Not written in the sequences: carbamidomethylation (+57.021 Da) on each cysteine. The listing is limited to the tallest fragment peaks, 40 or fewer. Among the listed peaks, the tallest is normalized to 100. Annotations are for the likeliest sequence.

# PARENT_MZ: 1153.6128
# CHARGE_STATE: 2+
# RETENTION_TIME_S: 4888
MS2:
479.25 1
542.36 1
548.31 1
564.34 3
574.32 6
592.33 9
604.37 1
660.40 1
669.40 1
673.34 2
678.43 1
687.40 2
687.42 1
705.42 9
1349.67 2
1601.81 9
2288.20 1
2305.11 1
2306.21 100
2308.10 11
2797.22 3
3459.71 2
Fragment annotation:
- y5, 673.34
- y15, 1601.81
- b4, 479.25
- b5 +L, 592.33
- b6 +I, 705.42
- b5-H2O, 574.32
- b6-H2O, 687.40
- a5, 564.34
- parent, 2306.21
Putative IDs:
#1 YLTTLIPVGPSSGLSFPTHYR, probability 0.60
#2 something unlisted, probability 0.40
Observed mass: 2305.211 Da

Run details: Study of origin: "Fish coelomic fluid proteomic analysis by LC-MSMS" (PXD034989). The protease here was trypsin. Acquisition instrument: timsTOF Pro.